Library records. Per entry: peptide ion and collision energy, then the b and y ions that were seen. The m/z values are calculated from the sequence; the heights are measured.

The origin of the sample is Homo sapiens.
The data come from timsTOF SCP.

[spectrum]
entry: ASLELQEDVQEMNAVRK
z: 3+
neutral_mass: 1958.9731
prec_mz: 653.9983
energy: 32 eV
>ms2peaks
mz 272.160 int 831 id b3
mz 401.203 int 777 id b4
mz 537.790 int 872 id y9²⁺
mz 771.388 int 736 id b7
mz 780.396 int 716 id y13²⁺
mz 844.917 int 743 id y14²⁺
mz 886.415 int 534 id b8
mz 907.441 int 608 id b16²⁺
mz 944.975 int 1000 id y16²⁺

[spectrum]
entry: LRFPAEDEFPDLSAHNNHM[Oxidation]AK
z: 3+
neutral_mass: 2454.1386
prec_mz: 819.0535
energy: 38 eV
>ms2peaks
mz 365.185 int 503 id y3
mz 434.198 int 783 id y7²⁺
mz 502.244 int 404 id y4
mz 513.233 int 863 id y9²⁺
mz 553.269 int 808 id b9²⁺
mz 569.775 int 609 id y10²⁺
mz 616.287 int 609 id y5
mz 659.309 int 1000 id b11²⁺
mz 675.815 int 428 id y12²⁺
mz 714.393 int 541 id b6
mz 749.349 int 373 id y13²⁺
mz 867.389 int 385 id y7
mz 958.463 int 236 id b8
mz 1025.458 int 56 id y9
mz 1105.531 int 410 id b9
mz 1119.505 int 571 id b19²⁺
mz 1155.024 int 646 id b20²⁺
mz 1350.622 int 230 id y12
mz 1588.764 int 56 id b14

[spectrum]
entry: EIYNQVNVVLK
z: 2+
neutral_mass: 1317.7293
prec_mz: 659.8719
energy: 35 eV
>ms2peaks
mz 243.134 int 653 id b2
mz 260.197 int 911 id y2
mz 359.265 int 951 id y3
mz 458.334 int 644 id y4
mz 572.377 int 1000 id y5
mz 648.299 int 713 id b5
mz 671.445 int 653 id y6
mz 747.367 int 446 id b6
mz 799.504 int 891 id y7
mz 913.547 int 733 id y8
mz 960.479 int 515 id b8
mz 1076.610 int 911 id y9

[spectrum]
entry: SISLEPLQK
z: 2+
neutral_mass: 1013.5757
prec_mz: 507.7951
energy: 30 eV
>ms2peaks
mz 288.155 int 346 id b3
mz 388.255 int 203 id y3
mz 485.308 int 1000 id y4
mz 530.282 int 161 id b5
mz 614.351 int 258 id y5
mz 727.435 int 312 id y6
mz 814.467 int 375 id y7
mz 927.551 int 83 id y8